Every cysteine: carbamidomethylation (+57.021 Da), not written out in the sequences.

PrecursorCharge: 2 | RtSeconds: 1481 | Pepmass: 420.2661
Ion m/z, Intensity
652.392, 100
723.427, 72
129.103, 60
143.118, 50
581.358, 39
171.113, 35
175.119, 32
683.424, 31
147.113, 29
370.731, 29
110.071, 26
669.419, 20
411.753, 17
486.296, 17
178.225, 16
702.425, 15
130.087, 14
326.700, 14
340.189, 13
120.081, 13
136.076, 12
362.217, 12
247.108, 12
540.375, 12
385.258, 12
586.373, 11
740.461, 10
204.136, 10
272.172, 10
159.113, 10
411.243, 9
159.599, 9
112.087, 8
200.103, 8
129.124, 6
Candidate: VAAGRLPR
Probability: 0.98
Calculated monoisotopic mass: 838.5137 Da
Explained intensity: 59%
Backbone bonds with an ion: 5 of 7
Taxon: Mus musculus
Precursor neutral mass: 838.518 Da
Stretches of unproven order: A3-R5
Peak labels:
652.392  y6-NH3
723.427  y7-NH3
143.118  a2
581.358  y5-NH3
171.113  b2
175.119  y1
370.731  y7++
669.419  y6
411.753  prec-NH3++
326.700  y6-NH3++
362.217  y7-NH3++
385.258  y3
740.461  y7
272.172  y2
112.087  R-NH3 immonium
200.103  internal AAG

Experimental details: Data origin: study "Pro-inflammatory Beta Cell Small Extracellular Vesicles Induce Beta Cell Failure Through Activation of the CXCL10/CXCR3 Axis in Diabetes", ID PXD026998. The biological source of the sample is Mus musculus. The digesting enzyme was trypsin. Spectra from Orbitrap Fusion Lumos, fragmentation method HCD.